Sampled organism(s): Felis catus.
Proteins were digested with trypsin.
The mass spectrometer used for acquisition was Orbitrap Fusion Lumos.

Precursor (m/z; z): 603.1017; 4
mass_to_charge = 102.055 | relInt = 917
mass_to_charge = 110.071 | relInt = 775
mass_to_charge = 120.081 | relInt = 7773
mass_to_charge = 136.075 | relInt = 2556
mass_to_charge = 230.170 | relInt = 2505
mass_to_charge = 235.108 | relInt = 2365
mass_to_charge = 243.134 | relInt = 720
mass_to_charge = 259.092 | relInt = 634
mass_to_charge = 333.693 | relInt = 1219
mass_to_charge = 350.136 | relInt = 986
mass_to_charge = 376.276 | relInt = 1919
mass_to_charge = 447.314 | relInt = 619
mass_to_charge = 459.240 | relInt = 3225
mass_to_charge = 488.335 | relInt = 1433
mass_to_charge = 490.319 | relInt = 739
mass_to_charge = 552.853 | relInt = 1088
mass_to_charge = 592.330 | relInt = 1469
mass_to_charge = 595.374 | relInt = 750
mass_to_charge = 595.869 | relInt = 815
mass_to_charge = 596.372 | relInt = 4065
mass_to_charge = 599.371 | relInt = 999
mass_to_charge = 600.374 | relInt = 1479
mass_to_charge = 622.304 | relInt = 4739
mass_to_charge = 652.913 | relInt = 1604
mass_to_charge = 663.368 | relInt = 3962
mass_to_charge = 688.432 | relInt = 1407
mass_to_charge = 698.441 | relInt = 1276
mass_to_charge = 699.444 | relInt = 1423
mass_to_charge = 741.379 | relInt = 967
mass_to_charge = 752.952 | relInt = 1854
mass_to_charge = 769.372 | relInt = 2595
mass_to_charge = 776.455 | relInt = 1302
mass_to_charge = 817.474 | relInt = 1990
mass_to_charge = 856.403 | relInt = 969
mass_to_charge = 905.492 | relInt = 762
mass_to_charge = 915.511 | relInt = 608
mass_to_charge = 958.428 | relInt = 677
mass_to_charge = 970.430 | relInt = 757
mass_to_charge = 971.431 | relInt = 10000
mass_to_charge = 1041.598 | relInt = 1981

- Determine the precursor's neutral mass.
  Mass (neutral) 2408.378 Da, computed as (m/z − 1.00728) × 4.

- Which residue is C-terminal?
  Lysine, written K.

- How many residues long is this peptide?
  The peptide is 15 residues long.

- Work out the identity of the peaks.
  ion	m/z
y1 +K[TMT6plex]	376.276
y4(2+) +EIK[TMT6plex]	488.335
y5(2+) +E	552.853
y6(2+) +S	596.372
y7(2+) +L	652.913
y8(2+) +A	688.432
y9(2+) +E	752.952
y10(2+) +E	817.474
b3 +[TMT6plex]-AYQ	592.330
b4 +A	663.368
b5 +L	776.455
b6 +E	905.492
Imm-E	102.055
Imm-Y	136.075
whole tag	230.170

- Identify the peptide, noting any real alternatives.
  [TMT6plex]-AYQALEEALSEEIK[TMT6plex]K[TMT6plex]
Posterior probability: 0.99

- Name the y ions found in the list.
  y1, y4, y5, y6, y7, y8, y9 and y10.

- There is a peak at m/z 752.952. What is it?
  m/z 752.952 represents y9(2+), namely the last 9 residues (EALSEEIKK), charge 2+.

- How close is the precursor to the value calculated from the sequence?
  Calculation gives m/z 603.1016, hence an error of +0.2 ppm.

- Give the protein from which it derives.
  guanylate kinase (GUK1, A0ABI7ZRL9), residues 277 to 291.